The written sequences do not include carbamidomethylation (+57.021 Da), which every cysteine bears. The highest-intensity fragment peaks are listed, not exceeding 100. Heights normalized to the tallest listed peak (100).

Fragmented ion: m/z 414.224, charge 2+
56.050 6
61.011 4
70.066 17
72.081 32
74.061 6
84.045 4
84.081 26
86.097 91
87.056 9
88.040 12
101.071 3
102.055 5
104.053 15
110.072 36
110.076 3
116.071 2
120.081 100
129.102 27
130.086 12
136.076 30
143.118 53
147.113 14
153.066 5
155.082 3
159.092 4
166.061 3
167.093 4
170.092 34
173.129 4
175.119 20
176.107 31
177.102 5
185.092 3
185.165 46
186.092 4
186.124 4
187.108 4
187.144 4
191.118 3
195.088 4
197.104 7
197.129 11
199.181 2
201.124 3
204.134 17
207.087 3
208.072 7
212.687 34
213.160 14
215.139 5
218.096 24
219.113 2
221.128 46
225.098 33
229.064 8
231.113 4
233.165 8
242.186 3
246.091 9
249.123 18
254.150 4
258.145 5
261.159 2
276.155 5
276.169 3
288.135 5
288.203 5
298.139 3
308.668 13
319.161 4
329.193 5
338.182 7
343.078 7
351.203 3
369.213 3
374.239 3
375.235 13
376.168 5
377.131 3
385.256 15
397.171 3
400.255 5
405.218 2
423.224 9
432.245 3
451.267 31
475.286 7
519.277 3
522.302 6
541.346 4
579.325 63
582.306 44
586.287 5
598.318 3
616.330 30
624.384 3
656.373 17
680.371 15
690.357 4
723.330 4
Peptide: FTGFVTR, probability 99%
PTMs: none | Theoretical neutral mass: 826.4337 Da | Explained intensity: 25% | Protein: Chromosome transmission fidelity protein 4 (CNAG_04662, J9W0I2) | Taxon: Cryptococcus neoformans | Order taken from the database: none
Annotated peaks: immonium V at 72.081, immonium T at 74.061, immonium F at 120.081, y1 at 175.119, a2 at 221.128, b2-18 at 231.113, b2 at 249.123, y2 at 276.169, b3-18 at 288.135, y3 at 375.235, precursor-18(2+) at 405.218, y4 at 522.302, y5 at 579.325, y6 at 680.371

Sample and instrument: The sample analysed here came from Cryptococcus neoformans VNI. Sample conditions: strain: clinical isolate 2807 (VNI); material: cytoplasmic protein extract of yeast cells; medium: minimal medium. Proteins were subjected to digestion with trypsin. Which instrument? Q Exactive HF.